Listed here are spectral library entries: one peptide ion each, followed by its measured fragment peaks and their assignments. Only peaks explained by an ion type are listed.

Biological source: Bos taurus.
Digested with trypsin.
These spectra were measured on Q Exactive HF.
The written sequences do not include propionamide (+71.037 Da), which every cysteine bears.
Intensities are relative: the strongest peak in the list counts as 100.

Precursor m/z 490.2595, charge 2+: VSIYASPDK
880.427  5 y8; 793.406  4 y7
680.324  13 y6; 517.262  6 y5
446.221  4 y4; 359.191  12 y3
282.181  5 b3-H2O; 201.123  7 int(SI)
187.108  9 b2; 173.128  6 int(SI-CO)
159.113  9 a2; 147.113  10 y1
136.075  9 Y immonium; 130.086  6 y1-NH3
129.103  19 y1-H2O; 86.097  100 L/I immonium
84.081  12 K-NH3 immonium; 72.081  34 V immonium
70.066  15 P immonium
Confidence in the match: 99%

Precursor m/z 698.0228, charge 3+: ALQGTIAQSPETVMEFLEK
1309.626  23 y11; 1222.602  61 y10
1125.542  27 y9; 996.504  56 y8
950.501  25 b10-NH3; 895.457  42 y7
796.394  100 y6; 665.349  34 y5
611.805  31 y10++; 603.303  29 y10-NH3++
602.798  21 y10-H2O++; 566.328  19 b6-H2O
536.309  28 y4; 453.245  21 b5-H2O
389.242  18 y3; 313.188  21 b3
287.136  19 int(QGT); 276.156  19 y2
227.102  39 int(PE); 215.139  24 int(TI)
201.124  29 int(TV); 199.107  35 int(PE-CO)
185.129  58 b2; 173.129  25 int(TV-CO)
157.134  86 a2; 147.113  24 y1
Confidence in the match: 99%